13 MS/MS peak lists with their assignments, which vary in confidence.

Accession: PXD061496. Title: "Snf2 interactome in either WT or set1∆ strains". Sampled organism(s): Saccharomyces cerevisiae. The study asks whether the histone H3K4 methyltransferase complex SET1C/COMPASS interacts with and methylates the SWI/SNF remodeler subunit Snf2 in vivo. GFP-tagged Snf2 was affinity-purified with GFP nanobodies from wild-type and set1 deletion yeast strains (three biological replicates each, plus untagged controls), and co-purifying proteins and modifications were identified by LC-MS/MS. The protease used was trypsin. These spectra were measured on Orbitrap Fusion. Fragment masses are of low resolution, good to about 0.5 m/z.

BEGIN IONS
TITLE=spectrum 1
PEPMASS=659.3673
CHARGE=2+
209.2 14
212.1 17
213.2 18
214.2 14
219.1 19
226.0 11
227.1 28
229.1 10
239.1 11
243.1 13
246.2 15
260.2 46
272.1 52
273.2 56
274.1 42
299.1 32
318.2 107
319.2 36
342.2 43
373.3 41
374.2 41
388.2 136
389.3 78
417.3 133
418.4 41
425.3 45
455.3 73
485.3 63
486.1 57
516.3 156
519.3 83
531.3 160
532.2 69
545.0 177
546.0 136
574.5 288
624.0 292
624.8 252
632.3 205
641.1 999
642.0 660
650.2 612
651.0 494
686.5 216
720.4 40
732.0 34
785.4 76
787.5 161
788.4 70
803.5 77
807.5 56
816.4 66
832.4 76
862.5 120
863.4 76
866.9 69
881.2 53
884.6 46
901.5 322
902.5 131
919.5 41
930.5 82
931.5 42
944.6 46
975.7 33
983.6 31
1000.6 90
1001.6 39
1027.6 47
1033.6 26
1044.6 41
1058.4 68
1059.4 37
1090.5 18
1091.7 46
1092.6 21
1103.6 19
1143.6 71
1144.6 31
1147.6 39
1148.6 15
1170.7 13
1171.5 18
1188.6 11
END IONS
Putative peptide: AVFVNTGLQNVR [99%]
Assigned peaks: 318.2: b3 | 388.2: y3 | 417.3: b4 | 418.4: b4+i | 516.3: y4 | 531.3: b5 | 532.2: b5+i | 574.5: y10(2+) | 624.0: y11(2+) | 632.3: b6 | 650.2: parent-H2O(2+) | 686.5: y6 | 785.4: b8-NH3 | 787.5: y7 | 788.4: y7+i | 884.6: y8-NH3 | 901.5: y8 | 902.5: y8+i | 930.5: b9 | 931.5: b9+i | 983.6: y9-NH3 | 1000.6: y9 | 1001.6: y9+i | 1027.6: b10-NH3 | 1044.6: b10 | 1143.6: b11 | 1144.6: b11+i | 1147.6: y10 | 1148.6: y10+i

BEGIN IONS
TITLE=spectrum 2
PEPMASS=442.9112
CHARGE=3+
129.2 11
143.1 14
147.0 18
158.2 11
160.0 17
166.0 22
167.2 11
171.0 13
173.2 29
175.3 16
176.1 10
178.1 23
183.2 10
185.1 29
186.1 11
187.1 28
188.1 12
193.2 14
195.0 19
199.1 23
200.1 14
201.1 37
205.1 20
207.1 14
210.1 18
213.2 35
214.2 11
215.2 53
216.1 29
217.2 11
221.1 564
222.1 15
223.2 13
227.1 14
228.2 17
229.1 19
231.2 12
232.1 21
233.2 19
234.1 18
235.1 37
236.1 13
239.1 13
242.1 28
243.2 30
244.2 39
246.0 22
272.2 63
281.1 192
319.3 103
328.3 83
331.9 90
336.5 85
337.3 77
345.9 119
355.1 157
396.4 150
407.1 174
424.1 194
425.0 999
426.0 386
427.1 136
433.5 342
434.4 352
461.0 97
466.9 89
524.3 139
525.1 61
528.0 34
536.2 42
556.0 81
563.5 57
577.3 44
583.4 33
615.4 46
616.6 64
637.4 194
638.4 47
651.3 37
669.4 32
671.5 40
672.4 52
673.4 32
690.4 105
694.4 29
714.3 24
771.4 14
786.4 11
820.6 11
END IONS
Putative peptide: SLHDAIM(ox)IVK(fo)R [40%]
Assigned peaks: 173.2: a2 | 201.1: b2 | 319.3: b6(2+) | 345.9: y5(2+) | 524.3: b5 | 525.1: b5+i | 637.4: b6 | 638.4: b6+i | 690.4: y5

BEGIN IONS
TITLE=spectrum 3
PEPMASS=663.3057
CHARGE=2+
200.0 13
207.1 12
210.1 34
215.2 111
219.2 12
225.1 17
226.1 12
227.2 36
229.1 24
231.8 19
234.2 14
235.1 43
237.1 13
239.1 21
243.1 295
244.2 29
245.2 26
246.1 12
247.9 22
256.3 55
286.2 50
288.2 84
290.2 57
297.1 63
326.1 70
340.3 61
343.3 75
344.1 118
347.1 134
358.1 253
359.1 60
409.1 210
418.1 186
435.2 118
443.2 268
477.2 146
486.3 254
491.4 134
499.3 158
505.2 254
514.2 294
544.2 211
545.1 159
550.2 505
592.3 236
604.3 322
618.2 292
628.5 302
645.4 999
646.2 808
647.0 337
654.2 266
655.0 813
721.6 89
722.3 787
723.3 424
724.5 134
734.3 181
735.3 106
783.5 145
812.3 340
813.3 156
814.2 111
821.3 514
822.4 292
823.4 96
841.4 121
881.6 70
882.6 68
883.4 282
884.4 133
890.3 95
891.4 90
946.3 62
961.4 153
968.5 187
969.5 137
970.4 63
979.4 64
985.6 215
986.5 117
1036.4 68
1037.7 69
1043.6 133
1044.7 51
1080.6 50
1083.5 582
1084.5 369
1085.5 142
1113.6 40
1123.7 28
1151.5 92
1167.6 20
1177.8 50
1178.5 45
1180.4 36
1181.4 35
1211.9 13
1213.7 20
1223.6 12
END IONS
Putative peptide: IEDFVD(cam)DM(ox)LR [70%]
Assigned peaks: 215.2: a2 | 225.1: b2-H2O | 243.1: b2 | 288.2: y2 | 340.3: b3-H2O | 358.1: b3 | 359.1: b3+i | 435.2: y3 | 477.2: a4 | 505.2: b4 | 550.2: y4 | 604.3: b5 | 654.2: parent-H2O(2+) | 722.3: y5 | 723.3: y5+i | 821.3: y6 | 822.4: y6+i | 968.5: y7 | 969.5: y7+i | 1083.5: y8 | 1084.5: y8+i | 1151.5: b9

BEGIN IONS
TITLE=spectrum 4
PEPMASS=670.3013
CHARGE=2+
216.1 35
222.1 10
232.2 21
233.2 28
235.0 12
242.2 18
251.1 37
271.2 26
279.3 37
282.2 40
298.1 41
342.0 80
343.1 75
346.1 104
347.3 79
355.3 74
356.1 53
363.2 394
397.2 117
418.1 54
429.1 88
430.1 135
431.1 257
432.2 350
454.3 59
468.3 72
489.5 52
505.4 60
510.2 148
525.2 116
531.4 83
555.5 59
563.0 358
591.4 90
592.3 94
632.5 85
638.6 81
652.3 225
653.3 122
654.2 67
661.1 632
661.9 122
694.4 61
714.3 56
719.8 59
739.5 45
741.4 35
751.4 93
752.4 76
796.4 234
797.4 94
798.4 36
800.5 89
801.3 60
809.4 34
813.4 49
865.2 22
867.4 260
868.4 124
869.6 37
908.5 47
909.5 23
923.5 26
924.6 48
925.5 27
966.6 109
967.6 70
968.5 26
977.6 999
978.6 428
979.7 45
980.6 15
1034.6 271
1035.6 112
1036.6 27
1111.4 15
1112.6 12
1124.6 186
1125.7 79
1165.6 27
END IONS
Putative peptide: (cam)-SAM(ox)PEGYVQER [50%]
Assigned peaks: 216.1: b2 | 363.2: b3 | 432.2: y3 | 531.4: y4 | 563.0: y9(2+) | 661.1: parent-H2O(2+) | 694.4: y5 | 751.4: y6 | 809.4: b7 | 908.5: b8 | 909.5: b8+i | 977.6: y8 | 978.6: y8+i | 1124.6: y9 | 1125.7: y9+i | 1165.6: b10

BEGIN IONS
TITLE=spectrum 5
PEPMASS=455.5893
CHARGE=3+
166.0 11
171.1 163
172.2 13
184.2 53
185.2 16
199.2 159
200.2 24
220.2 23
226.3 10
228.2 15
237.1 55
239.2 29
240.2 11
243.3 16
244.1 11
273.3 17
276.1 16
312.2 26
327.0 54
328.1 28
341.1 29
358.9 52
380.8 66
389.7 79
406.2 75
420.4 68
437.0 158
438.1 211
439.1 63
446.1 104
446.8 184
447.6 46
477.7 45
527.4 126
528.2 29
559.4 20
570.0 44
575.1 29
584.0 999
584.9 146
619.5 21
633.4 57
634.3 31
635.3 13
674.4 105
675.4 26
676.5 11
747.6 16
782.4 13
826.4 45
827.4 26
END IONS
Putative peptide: VVIVKPHD(cam)EGSK [45%] or VVIVKPHDE(cam)GSK [15%] or VVIVKPH(cam)DEGSK [15%]
These differ only in where the modification sits.
Assigned peaks for the first candidate: 171.1: a2 | 199.2: b2 | 312.2: b3 | 420.4: y4 | 477.7: y8(2+) | 527.4: y9(2+) | 584.0: y10(2+) | 619.5: b6-NH3 | 633.4: y11(2+) | 826.4: y7 | 827.4: y7+i

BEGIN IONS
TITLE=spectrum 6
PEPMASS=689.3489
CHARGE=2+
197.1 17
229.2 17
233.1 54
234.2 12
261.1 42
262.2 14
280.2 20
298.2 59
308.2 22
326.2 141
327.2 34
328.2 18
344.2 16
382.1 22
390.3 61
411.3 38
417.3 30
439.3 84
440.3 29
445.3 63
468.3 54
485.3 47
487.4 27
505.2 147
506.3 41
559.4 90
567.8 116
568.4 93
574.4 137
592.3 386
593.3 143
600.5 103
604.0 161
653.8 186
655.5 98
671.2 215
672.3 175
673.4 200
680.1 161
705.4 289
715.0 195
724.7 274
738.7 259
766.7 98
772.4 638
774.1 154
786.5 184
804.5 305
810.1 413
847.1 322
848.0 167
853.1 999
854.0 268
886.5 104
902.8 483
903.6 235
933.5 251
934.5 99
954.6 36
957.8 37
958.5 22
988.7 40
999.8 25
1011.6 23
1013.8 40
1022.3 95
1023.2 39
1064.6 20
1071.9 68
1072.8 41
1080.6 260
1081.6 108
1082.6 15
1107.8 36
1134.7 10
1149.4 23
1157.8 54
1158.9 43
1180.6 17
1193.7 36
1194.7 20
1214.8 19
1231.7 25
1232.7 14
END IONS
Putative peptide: SPIFEVLSDD(cam)AK [70%]
Assigned peaks: 280.2: b3-H2O | 298.2: b3 | 390.3: y3 | 417.3: a4 | 445.3: b4 | 505.2: y4 | 506.3: y4+i | 574.4: b5 | 592.3: y5 | 593.3: y5+i | 655.5: b6-H2O | 673.4: b6 | 705.4: y6 | 786.5: b7 | 804.5: y7 | 933.5: y8 | 934.5: y8+i | 988.7: b9 | 1080.6: y9 | 1081.6: y9+i | 1193.7: y10 | 1194.7: y10+i | 1231.7: b11 | 1232.7: b11+i

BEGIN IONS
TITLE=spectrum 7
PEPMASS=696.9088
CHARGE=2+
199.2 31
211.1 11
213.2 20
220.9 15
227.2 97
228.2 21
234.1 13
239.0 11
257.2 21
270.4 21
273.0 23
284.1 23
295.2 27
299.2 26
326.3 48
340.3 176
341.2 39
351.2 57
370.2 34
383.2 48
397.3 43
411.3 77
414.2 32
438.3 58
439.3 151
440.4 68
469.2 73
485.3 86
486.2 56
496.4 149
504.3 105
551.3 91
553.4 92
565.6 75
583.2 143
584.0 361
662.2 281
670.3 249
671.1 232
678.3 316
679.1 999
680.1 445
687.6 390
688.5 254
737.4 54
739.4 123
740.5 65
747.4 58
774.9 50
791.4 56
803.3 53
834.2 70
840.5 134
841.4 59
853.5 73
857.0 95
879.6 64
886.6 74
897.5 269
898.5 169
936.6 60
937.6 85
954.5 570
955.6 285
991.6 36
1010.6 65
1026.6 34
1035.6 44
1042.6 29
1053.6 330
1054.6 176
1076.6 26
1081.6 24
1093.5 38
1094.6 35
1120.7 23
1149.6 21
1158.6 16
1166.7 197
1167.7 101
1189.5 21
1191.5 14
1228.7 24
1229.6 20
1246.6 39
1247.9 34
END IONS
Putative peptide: IIIVGGTTSISGFK [99%]
Assigned peaks: 199.2: a2 | 227.2: b2 | 340.3: b3 | 351.2: y3 | 370.2: y7(2+) | 411.3: a4 | 438.3: y4 | 439.3: b4 | 496.4: b5 | 551.3: y5 | 553.4: b6 | 584.0: y12(2+) | 687.6: parent-H2O(2+) | 739.4: y7 | 740.5: y7+i | 840.5: y8 | 841.4: y8+i | 897.5: y9 | 898.5: y9+i | 936.6: y10-H2O | 937.6: b10-H2O | 954.5: y10 | 1035.6: y11-H2O | 1042.6: b11 | 1053.6: y11 | 1054.6: y11+i | 1081.6: b12-H2O | 1149.6: y12-NH3 | 1166.7: y12 | 1167.7: y12+i | 1228.7: b13-H2O | 1229.6: b13-H2O+i | 1246.6: b13

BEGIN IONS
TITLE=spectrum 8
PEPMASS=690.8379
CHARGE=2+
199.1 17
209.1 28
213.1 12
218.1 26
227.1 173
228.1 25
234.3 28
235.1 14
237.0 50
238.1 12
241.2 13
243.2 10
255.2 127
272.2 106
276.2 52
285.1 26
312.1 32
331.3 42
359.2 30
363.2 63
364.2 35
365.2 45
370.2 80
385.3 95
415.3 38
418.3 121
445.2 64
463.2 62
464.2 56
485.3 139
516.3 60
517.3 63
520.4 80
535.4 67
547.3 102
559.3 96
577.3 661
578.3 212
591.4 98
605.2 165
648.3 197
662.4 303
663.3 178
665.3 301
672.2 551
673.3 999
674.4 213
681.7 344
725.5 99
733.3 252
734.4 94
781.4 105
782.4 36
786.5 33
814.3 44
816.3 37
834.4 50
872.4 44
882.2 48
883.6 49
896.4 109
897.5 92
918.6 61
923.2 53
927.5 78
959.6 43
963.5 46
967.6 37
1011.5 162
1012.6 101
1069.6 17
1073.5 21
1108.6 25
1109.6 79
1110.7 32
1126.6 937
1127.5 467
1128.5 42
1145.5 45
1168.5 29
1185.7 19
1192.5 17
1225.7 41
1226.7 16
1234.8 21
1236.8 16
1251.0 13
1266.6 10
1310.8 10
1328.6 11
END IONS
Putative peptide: (ac)-IVDDYWESLAK [80%]
Assigned peaks: 218.1: y2 | 227.1: a2 | 255.2: b2 | 331.3: y3 | 370.2: b3 | 418.3: y4 | 485.3: b4 | 547.3: y5 | 648.3: b5 | 681.7: parent-H2O(2+) | 733.3: y6 | 734.4: y6+i | 816.3: b6-H2O | 834.4: b6 | 896.4: y7 | 963.5: b7 | 1011.5: y8 | 1012.6: y8+i | 1108.6: y9-H2O | 1126.6: y9 | 1127.5: y9+i | 1145.5: b9-H2O | 1225.7: y10 | 1226.7: y10+i

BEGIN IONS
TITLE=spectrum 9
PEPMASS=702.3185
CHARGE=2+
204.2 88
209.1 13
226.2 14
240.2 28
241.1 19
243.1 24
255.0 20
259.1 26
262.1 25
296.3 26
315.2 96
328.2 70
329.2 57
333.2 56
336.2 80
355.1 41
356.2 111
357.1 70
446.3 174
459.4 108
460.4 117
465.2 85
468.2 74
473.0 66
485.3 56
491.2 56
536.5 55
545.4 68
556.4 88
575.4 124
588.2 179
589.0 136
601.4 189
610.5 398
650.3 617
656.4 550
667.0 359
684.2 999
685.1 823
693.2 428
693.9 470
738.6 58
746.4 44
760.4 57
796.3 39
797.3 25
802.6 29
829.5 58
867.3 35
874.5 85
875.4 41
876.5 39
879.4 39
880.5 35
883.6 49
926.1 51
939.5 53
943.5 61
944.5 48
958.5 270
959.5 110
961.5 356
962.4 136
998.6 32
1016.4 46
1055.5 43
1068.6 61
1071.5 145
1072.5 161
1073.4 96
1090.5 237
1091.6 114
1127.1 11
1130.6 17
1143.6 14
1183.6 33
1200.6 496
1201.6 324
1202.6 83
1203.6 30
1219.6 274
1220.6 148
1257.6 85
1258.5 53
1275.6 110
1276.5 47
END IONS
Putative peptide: ALEESNYELEGK + a sodium ion in place of a proton (+21.982 Da) (site open) [90%]
Assigned peaks: 204.2: y2 | 315.2: y3-H2O | 333.2: y3 | 336.2: b3 | 446.3: y4 | 465.2: b4 | 575.4: y5 | 601.4: y10-H2O(2+) | 610.5: y10(2+) | 667.0: y11(2+) | 693.2: parent-H2O(2+) | 829.5: b7 | 939.5: y8 | 958.5: b8 | 959.5: b8+i | 1068.6: y9 | 1071.5: b9 | 1183.6: b10-NH3 | 1200.6: b10 | 1201.6: b10+i | 1219.6: y10 | 1220.6: y10+i | 1257.6: b11 | 1258.5: b11+i

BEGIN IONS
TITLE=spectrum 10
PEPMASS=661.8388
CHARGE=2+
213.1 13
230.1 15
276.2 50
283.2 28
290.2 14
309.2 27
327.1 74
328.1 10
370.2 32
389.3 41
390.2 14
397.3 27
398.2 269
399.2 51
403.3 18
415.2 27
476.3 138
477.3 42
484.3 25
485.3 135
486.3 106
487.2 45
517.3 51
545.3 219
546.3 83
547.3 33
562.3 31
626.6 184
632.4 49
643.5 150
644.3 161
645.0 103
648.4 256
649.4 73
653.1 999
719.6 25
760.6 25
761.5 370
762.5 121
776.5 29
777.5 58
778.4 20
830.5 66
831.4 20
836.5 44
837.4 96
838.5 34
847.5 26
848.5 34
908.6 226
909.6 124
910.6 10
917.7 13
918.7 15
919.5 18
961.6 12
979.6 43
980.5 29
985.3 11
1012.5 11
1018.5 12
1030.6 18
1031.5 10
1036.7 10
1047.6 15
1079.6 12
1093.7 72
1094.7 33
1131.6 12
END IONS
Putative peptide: QTNAFLD(cam)SLTR [90%]
Assigned peaks: 276.2: y2 | 327.1: b3-NH3 | 389.3: y3 | 390.2: y3+i | 397.3: b4-H2O | 398.2: b4-NH3 | 399.2: b4-NH3+i | 415.2: b4 | 476.3: y4 | 477.3: y4+i | 545.3: b5-NH3 | 546.3: b5-NH3+i | 562.3: b5 | 648.4: y5 | 649.4: y5+i | 653.1: parent-H2O(2+) | 761.5: y6 | 762.5: y6+i | 830.5: b7-NH3 | 831.4: b7-NH3+i | 847.5: b7 | 908.6: y7 | 909.6: y7+i | 979.6: y8 | 980.5: y8+i | 1093.7: y9 | 1094.7: y9+i

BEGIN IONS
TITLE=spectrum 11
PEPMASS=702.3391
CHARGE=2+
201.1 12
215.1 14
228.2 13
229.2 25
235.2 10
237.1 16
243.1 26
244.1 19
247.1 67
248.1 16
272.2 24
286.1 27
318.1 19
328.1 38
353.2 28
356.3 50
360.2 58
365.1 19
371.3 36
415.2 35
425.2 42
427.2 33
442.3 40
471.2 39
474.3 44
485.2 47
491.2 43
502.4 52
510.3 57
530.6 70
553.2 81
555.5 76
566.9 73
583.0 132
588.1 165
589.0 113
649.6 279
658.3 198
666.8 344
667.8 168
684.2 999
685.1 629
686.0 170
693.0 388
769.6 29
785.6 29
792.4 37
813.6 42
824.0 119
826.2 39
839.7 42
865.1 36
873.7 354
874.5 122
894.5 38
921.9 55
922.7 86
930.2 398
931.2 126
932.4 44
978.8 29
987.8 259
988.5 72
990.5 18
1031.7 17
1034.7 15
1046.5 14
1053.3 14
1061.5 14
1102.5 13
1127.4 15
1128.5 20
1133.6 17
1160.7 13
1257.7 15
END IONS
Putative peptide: NWNSDKKDNGPK isolated at M+1 [30%]
Assigned peaks: 474.3: a4 | 485.2: b4-NH3 | 502.4: b4 | 658.3: y6 | 693.0: parent-H2O(2+) | 873.7: b7 | 874.5: b7+i

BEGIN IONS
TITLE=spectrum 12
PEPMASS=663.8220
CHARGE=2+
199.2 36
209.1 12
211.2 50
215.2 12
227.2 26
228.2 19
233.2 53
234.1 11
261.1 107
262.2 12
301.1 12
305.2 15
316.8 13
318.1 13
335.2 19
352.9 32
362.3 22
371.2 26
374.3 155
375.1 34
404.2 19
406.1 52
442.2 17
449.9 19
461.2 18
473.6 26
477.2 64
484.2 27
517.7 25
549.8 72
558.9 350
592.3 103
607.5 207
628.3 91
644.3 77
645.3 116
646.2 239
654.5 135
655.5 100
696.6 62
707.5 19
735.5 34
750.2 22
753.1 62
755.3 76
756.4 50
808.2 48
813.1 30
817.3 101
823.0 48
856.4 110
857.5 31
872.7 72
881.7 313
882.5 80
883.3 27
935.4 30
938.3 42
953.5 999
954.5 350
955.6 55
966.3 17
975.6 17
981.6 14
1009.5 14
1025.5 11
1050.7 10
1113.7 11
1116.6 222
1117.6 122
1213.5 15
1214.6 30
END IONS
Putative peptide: LPYPTYWSD(cam)K [70%]
Assigned peaks: 211.2: b2 | 374.3: b3 | 406.1: y3 | 477.2: y7(2+) | 549.8: y8-H2O(2+) | 558.9: y8(2+) | 592.3: y4 | 607.5: y9(2+) | 735.5: b6 | 755.3: y5 | 856.4: y6 | 857.5: y6+i | 935.4: y7-H2O | 953.5: y7 | 954.5: y7+i | 1116.6: y8 | 1117.6: y8+i

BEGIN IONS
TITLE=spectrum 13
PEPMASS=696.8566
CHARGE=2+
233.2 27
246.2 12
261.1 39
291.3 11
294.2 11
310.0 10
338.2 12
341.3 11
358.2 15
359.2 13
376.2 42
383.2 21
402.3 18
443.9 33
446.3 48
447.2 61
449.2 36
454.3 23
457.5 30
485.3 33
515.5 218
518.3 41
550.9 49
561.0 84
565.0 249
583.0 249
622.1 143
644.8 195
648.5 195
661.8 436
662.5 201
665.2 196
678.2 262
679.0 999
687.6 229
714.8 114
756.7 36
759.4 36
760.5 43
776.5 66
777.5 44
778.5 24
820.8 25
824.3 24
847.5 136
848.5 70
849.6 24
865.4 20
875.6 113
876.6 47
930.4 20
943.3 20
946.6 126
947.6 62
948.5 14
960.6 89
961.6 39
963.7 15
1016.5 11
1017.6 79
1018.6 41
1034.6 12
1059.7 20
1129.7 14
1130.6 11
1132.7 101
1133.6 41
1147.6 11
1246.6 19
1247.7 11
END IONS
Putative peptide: M(ox)LDAAS(fo)SQVSIVK [85%]
Assigned peaks: 233.2: a2 | 261.1: b2 | 376.2: b3 | 446.3: y4 | 447.2: b4 | 518.3: b5 | 760.5: y7 | 875.6: y8 | 876.6: y8+i | 930.4: b9-NH3 | 946.6: y9 | 1016.5: b10-H2O | 1017.6: y10 | 1018.6: y10+i | 1034.6: b10 | 1132.7: y11 | 1133.6: y11+i | 1147.6: b11 | 1246.6: b12 | 1247.7: b12+i